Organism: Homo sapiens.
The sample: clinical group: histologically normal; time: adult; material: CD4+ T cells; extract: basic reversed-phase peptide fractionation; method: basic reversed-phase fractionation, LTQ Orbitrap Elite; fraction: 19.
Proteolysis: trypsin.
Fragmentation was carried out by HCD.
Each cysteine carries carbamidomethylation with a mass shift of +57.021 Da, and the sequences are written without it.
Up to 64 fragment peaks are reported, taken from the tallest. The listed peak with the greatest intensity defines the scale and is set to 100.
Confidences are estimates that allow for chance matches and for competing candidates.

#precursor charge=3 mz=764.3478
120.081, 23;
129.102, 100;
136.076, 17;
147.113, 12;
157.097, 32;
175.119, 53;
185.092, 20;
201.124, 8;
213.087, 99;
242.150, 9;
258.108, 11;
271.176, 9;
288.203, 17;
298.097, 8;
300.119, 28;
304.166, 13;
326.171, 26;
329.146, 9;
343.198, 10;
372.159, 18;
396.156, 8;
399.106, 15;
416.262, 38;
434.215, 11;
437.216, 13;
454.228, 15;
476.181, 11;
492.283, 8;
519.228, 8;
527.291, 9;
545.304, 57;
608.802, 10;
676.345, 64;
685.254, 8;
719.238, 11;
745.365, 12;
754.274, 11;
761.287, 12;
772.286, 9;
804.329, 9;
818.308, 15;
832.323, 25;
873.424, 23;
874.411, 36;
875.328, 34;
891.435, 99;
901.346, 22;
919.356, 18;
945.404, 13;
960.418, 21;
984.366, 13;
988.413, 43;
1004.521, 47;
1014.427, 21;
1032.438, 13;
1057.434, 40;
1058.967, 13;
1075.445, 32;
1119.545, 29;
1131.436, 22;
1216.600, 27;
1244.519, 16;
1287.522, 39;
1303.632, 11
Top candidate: [Carbamyl]-IFCCHGGLSPDLQSMEQIR
Confidence: very high, 99%
Alternative assignments: none
Elemental formula: C95H151N29O31S3; Error: -3.4 ppm; Intensity explained: 79%; Bonds covered: 15 of 18; Order not fixed by the main ion series: C3-H5, Q13-S14
Labelled peaks:
120.081, 23 F immonium;
129.102, 100 a1;
136.076, 17 ?;
147.113, 12 ?;
157.097, 32 b1;
175.119, 53 y1;
185.092, 20 SP internal;
201.124, 8 LS internal;
213.087, 99 PD internal;
242.150, 9 LQ internal;
258.108, 11 EQ internal;
271.176, 9 y2-NH3;
288.203, 17 y2;
298.097, 8 CH internal;
300.119, 28 SPD internal;
304.166, 13 b2;
326.171, 26 PDL internal;
329.146, 9 ?;
343.198, 10 ?;
372.159, 18 ?;
396.156, 8 ?;
399.106, 15 ?;
416.262, 38 y3;
434.215, 11 ?;
437.216, 13 y7-H2O(2+);
454.228, 15 PDLQ internal;
476.181, 11 QSME internal;
492.283, 8 ?;
519.228, 8 ?;
527.291, 9 y4-H2O;
545.304, 57 y4;
608.802, 10 y10(2+);
676.345, 64 y5;
685.254, 8 ?;
719.238, 11 ?;
745.365, 12 y6-H2O;
754.274, 11 ?;
761.287, 12 b5;
772.286, 9 ?;
804.329, 9 ?;
818.308, 15 b6;
832.323, 25 ?;
873.424, 23 y7-H2O;
874.411, 36 y7-NH3;
875.328, 34 b7;
891.435, 99 y7;
901.346, 22 ?;
919.356, 18 ?;
945.404, 13 ?;
960.418, 21 a8;
984.366, 13 ?;
988.413, 43 b8;
1004.521, 47 y8;
1014.427, 21 ?;
1032.438, 13 ?;
1057.434, 40 b9-H2O;
1058.967, 13 b18(2+);
1075.445, 32 b9;
1119.545, 29 y9;
1131.436, 22 ?;
1216.600, 27 y10;
1244.519, 16 ?;
1287.522, 39 b11;
1303.632, 11 y11